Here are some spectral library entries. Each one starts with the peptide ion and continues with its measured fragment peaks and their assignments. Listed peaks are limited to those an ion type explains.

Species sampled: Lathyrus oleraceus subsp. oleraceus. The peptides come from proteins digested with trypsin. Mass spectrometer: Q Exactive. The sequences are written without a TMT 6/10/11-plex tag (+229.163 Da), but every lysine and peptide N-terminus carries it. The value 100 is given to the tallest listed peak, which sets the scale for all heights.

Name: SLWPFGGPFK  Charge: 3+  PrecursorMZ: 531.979
(120.081, 6) (F immonium),(155.082, 6) (int GP),(159.092, 21) (W immonium),(212.103, 3) (int GGP),(217.134, 29) (int PF-CO),(230.170, 36) (cleaved tag),(245.128, 6) (int PF),(289.207, 9) (a1+)
(302.150, 5) (int PFG),(317.202, 53) (b1+),(359.172, 1) (int PFGG),(359.249, 1) (y1-NH3+),(376.276, 54) (y1+),(402.291, 32) (a2+),(412.276, 8) (b2-H2O+),(430.286, 100) (b2+)
(523.344, 65) (y2+),(588.371, 42) (a3+),(598.354, 2) (b3-H2O+),(616.365, 83) (b3+),(620.397, 38) (y3+),(677.418, 10) (y4+),(685.422, 2) (a4+),(713.418, 1) (b4+)
(734.440, 27) (y5+),(832.494, 2) (a5+),(860.487, 2) (b5+),(881.508, 6) (y6+),(917.504, 2) (b6+)
Probability correct: 99%